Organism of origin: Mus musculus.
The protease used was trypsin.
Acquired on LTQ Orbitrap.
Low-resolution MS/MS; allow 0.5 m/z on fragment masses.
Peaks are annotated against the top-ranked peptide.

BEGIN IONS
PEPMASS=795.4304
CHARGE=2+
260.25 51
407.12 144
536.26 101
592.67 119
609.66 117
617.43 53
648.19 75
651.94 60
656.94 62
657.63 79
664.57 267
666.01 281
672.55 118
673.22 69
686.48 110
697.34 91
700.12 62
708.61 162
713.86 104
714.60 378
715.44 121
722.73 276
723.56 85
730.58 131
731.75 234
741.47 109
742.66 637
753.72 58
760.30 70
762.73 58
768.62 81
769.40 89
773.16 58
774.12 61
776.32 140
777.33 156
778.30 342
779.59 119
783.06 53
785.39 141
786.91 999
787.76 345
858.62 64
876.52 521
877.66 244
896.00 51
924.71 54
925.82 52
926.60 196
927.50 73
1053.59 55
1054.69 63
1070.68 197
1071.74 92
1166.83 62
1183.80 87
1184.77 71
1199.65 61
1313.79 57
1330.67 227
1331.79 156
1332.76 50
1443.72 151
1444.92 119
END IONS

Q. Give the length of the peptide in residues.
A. Number of residues: 12.

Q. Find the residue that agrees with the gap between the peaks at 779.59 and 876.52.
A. Gap: 96.93 | Match: proline (P) | Residue mass: 97.05

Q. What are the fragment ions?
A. 664.57 y5, 779.59 y6, 876.52 y7, 1070.68 y8, 1183.80 y9, 592.67 y9^2, 407.12 b3, 714.60 b5, 926.60 b7, 1054.69 b8, 1330.67 b10, 666.01 b10^2, 1443.72 b11, 722.73 b11^2, 858.62 y7-H2O, 1053.59 y8-NH3, 1166.83 y9-NH3, 697.34 b5-NH3, 1199.65 b9-H2O, 1313.79 b10-NH3, 686.48 a5, 536.26 y4 or y8^2, 786.91 p-H2O^2, 715.44 b5 13C, 877.66 y7 13C, 927.50 b7 13C, 1071.74 y8 13C, 1184.77 y9 13C, 1331.79 b10 13C, 1444.92 b11 13C

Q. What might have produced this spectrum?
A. NYELH[Carbamidomethyl]PDKYILK (fairly high)

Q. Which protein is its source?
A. Cathepsin D (Ctsd, P18242), residues 344 to 355; the same sequence is also encoded elsewhere (other genes: 1).